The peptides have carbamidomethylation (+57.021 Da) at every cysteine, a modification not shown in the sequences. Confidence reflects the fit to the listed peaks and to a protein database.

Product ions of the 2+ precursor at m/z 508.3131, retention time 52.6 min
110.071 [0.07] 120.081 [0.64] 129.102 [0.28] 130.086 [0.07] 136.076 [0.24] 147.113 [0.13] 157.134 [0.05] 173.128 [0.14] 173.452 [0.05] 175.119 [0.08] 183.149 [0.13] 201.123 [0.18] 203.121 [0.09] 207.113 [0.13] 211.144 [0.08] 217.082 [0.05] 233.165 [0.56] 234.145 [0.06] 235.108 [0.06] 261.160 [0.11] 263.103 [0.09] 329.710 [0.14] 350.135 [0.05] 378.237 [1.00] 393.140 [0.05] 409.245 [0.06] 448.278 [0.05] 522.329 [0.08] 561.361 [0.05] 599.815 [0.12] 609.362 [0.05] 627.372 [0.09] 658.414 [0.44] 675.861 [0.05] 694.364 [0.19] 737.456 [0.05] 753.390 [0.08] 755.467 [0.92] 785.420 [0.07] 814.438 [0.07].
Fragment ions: 147.11 [y1 +K]; 234.15 [y2 +S]; 448.28 [y4 +TI]; 561.36 [y5 +L]; 658.41 [y6 +P]; 329.71 [y6 2+]; 755.47 [y7 +P]; 378.24 [y7 2+]; 261.16 [b2 +FL]; 129.10 [y1-H2O]; 130.09 [y1-NH3]; 737.46 [y7-H2O]; 233.17 [a2]; 173.13 [int(IS-CO)]; 183.15 [int(LP-CO)]; 201.12 [int(IS)]; 211.14 [int(LP)]; 409.25 [int(PPLT)]; 522.33 [int(PPLTI)]; 609.36 [int(PPLTIS)]; 120.08 [F immonium]
Top candidate: FLPPLTISK (confidence 99%)
Mods: none
Monoisotopic mass: 1014.6114 Da
Precursor error: +0.3 ppm
Intensity explained: 76%
Protein: Acetylornithine aminotransferase (argD, A0AA86AKJ2)
Position in protein: 369-377
Order not shown by the fragments: F1-L2, T6-I7

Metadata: Species listed for the study: Sulfurospirillum multivorans and Sulfurospirillum cavolei NBRC 109482. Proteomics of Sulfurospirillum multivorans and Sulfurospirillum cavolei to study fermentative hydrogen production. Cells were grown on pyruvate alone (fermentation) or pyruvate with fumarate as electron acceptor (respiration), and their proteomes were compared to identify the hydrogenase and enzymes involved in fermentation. Enzymatic digestion was performed using trypsin. Instrument: Orbitrap Fusion (fragmentation by HCD).